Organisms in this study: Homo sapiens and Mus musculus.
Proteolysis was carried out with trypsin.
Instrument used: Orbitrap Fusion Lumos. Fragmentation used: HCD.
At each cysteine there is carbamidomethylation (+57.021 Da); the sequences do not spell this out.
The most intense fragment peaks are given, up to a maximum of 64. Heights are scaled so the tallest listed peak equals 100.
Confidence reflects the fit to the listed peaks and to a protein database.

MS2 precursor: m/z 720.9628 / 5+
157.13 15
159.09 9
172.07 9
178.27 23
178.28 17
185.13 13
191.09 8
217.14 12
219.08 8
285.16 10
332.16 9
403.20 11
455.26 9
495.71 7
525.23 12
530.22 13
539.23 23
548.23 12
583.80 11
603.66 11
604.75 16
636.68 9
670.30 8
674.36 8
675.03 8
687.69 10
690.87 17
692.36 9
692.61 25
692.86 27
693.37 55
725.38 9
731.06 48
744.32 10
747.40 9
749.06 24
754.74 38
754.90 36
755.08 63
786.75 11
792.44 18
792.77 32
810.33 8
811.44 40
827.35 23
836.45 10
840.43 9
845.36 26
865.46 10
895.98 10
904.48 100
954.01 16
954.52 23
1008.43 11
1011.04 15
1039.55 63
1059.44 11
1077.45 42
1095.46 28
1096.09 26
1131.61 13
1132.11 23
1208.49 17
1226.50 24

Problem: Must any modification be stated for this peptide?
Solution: None.

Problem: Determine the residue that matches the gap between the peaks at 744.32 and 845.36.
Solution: The gap is 101.04, which matches threonine (T), residue mass 101.05.

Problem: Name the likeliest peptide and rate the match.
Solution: QPSTQSDTYSMLALGNVWLQTLHQPTRDREK
Chance of being right: 0.95
Could also be: none

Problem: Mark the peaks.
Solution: 157.13 (internal LA-CO) | 159.09 (imm W) | 172.07 (internal GN) | 185.13 (internal LA) | 191.09 (internal SM-CO) | 219.08 (internal SM) | 285.16 (a3) | 332.16 (internal SML) | 403.20 (internal SMLA) | 525.23 (b5-NH3) | 583.80 (y9^2) | 674.36 (y16^3) | 690.87 (y11^2) | 693.37 (y17^3) | 731.06 (y18^3) | 744.32 (b7) | 754.74 (y19^3) | 754.90 (y12^2) | 755.08 (y19^3 13C) | 792.44 (y20^3) | 792.77 (y20^3 13C) | 811.44 (y13^2) | 827.35 (b8-H2O) | 845.36 (b8) | 895.98 (y14-NH3^2) | 904.48 (y14^2) | 954.01 (y15^2) | 954.52 (y15^2 13C) | 1008.43 (b9) | 1011.04 (y16^2) | 1039.55 (y17^2) | 1077.45 (b10-H2O) | 1095.46 (b10) | 1096.09 (y18^2) | 1131.61 (y19^2) | 1132.11 (y19^2 13C) | 1208.49 (b11-H2O) | 1226.50 (b11)

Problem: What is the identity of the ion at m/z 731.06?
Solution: It is y18^3 at m/z 731.06: the last 18 residues (LGNVWLQTLHQPTRDREK), charge 3+.

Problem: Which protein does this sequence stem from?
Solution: RNA polymerase-associated protein CTR9 homolog (CTR9, Q6PD62, Homo sapiens), residues 594 to 624.

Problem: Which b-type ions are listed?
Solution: b7, b8, b9, b10 and b11.

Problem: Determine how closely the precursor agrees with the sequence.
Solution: The calculated m/z comes out at 720.9631, for an error of -0.4 ppm.